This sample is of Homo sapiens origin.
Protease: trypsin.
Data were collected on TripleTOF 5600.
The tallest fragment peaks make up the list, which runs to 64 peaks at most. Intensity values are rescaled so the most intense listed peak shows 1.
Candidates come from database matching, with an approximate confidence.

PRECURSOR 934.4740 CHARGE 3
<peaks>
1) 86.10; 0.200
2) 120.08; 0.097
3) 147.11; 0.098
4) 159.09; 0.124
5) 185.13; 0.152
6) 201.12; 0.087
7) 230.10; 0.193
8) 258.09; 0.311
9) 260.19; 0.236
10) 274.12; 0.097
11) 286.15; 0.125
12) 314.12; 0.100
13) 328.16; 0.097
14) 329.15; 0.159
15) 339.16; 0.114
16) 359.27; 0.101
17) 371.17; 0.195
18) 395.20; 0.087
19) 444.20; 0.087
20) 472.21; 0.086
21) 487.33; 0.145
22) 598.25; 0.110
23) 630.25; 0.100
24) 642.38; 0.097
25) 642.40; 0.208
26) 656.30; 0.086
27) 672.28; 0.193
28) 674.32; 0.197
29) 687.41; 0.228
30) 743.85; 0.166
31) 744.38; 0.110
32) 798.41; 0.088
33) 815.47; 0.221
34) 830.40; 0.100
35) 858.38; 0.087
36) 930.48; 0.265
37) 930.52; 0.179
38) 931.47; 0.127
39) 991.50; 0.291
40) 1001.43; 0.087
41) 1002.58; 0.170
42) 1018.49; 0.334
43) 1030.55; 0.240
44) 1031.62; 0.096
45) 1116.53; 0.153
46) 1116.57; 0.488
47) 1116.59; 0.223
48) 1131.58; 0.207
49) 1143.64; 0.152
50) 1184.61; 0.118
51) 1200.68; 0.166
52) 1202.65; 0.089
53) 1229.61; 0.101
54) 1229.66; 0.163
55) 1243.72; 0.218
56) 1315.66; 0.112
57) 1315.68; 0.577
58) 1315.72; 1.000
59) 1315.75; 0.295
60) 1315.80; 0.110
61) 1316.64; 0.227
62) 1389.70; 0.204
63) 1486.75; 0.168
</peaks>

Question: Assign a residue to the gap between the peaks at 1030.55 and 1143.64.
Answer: Between the peaks lies a gap of 113.09, matching leucine or isoleucine (L/I), for which the residue mass is 113.08.

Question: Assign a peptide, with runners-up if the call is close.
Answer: LALSTRPSGFLGDPC[Carbamidomethyl]LWDQAEQVLK
Confidence in the match: 99%

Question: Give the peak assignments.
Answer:
86.10 → immonium L/I
159.09 → immonium W
185.13 → b2
260.19 → y2
329.15 → internal QAE
359.27 → y3
487.33 → y4
642.40 → b6
672.28 → internal PC[Carbamidomethyl]LWD
687.41 → y6
815.47 → y7
930.48 → y8
1002.58 → a10
1030.55 → b10
1116.57 → y9
1143.64 → b11
1200.68 → b12
1229.66 → y10
1315.72 → b13
1389.70 → y11
1486.75 → y12

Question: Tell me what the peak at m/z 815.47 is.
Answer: What appears at m/z 815.47 is y7, namely the last 7 residues (QAEQVLK), charge 1+.